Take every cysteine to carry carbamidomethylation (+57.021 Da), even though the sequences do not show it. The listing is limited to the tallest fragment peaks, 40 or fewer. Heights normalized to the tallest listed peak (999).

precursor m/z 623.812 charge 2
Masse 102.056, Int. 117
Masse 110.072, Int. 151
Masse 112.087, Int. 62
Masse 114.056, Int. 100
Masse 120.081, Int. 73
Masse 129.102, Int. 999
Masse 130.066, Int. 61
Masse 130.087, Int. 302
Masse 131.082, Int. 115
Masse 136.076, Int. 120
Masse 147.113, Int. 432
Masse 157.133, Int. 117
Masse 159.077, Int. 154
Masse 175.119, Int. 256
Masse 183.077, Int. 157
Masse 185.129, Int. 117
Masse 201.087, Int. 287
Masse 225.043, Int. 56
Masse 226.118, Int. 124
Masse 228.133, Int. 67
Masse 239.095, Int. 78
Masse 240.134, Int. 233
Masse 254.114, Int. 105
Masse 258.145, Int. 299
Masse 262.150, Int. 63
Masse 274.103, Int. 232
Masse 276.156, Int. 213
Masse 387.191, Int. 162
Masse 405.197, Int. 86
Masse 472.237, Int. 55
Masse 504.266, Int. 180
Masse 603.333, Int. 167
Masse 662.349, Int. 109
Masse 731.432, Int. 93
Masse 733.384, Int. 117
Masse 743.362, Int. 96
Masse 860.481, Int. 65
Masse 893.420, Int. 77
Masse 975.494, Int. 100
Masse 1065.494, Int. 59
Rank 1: (+42.01)-ASADEKVVEEK (prob. 99%)
Modified residues: acetylation on the N-terminus | Elemental formula: C52H87N13O22 | Calculated mass: 1245.6089 Da | Bond coverage: 10 of 10 | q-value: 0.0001 | Protein match: Desiccation-related protein At2g46140 (At2g46140, O82355) | Protein's organism: Arabidopsis thaliana | Precursor neutral mass: 1245.609 Da | Order not shown by the fragments: none
Explained peaks:
102.056 → immonium E
114.056 → b1
129.102 → y1-H2O
130.087 → y1-NH3
131.082 → internal-SA-CO
147.113 → y1
159.077 → internal-SA
183.077 → b2-H2O
201.087 → b2
254.114 → b3-H2O
258.145 → y2-H2O
274.103 → internal-SAD
276.156 → y2
387.191 → y3-H2O
405.197 → y3
472.237 → internal-DEKV
504.266 → y4
603.333 → y5
731.432 → y6
743.362 → b7
860.481 → y7
975.494 → y8

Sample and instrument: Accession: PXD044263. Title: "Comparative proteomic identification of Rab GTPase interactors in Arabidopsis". The biological material was derived from Arabidopsis thaliana. Cleaved with trypsin. The peptides were measured on Q Exactive.